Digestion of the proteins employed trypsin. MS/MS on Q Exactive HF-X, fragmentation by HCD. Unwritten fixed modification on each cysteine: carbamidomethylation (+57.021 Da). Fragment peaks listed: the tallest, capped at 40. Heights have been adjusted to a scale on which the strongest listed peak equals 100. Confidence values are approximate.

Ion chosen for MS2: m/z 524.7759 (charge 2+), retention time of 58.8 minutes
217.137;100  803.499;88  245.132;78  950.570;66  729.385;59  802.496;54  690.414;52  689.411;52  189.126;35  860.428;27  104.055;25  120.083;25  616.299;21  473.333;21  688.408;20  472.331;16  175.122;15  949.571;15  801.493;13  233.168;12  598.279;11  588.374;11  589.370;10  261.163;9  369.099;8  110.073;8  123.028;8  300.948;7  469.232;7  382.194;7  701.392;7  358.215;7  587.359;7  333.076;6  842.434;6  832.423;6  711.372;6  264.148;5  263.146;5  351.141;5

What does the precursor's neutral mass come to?
That works out to 1047.537 Da: (m/z − 1.00728) × 2.

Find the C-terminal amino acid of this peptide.
Glycine [G].

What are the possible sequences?
MIHSFLMLG
Confidence in the match: firm, 99%
Close rivals: none in contention

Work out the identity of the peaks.
m/z 189.126: y(2)
m/z 245.132: b(2)
m/z 382.194: b(3)
m/z 469.232: b(4)
m/z 616.299: b(5)
m/z 729.385: b(6)
m/z 860.428: b(7)
m/z 711.372: b(6)-H2O
m/z 217.137: a(2)
m/z 701.392: a(6)
m/z 233.168: int FL-CO
m/z 261.163: int FL
m/z 104.055: imm(M)
m/z 110.073: imm(H)
m/z 120.083: imm(F)

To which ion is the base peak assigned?
Peak at m/z 217.137, assigned a(2): the first 2 residues (MI), charge 1+, minus CO.